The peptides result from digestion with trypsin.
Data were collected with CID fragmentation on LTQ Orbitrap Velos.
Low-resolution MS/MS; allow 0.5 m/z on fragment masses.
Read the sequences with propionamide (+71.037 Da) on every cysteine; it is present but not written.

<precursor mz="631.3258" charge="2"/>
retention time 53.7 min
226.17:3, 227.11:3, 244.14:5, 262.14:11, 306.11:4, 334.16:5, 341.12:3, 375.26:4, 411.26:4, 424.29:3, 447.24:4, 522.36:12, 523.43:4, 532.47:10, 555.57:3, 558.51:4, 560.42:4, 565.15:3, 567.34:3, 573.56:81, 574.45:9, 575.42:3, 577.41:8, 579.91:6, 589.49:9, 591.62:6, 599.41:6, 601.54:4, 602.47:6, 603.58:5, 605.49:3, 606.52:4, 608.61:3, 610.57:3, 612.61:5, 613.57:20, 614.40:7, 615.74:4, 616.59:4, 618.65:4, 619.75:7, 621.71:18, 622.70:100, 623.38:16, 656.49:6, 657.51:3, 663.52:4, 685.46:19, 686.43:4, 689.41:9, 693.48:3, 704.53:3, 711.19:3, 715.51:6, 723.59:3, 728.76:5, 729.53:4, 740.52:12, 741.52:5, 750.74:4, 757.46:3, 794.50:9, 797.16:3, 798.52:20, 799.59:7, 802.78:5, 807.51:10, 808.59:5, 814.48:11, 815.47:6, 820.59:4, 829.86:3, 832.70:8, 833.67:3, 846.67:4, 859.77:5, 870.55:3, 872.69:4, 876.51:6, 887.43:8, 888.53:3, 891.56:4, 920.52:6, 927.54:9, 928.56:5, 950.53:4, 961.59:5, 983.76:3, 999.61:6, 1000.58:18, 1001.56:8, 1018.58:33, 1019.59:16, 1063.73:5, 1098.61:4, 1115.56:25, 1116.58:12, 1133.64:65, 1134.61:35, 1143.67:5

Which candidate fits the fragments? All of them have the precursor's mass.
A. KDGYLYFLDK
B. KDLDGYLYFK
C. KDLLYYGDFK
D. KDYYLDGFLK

Answer: A

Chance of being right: 0.99
Marked peaks: 262.14 y2 | 375.26 y3 | 522.36 y4 | 685.46 y5 | 798.52 y6 | 961.59 y7 | 1018.58 y8 | 1133.64 y9 | 577.41 b5 | 740.52 b6 | 887.43 b7 | 1000.58 b8 | 1115.56 b9 | 226.17 b2-H2O | 447.24 b4-NH3 | 560.42 b5-NH3 | 870.55 b7-NH3 | 1098.61 b9-NH3 | 622.70 prec-H2O++ | 523.43 y4 M+1 | 686.43 y5 M+1 | 741.52 b6 M+1 | 799.59 y6 M+1 | 888.53 b7 M+1 | 1019.59 y8 M+1 | 1134.61 y9 M+1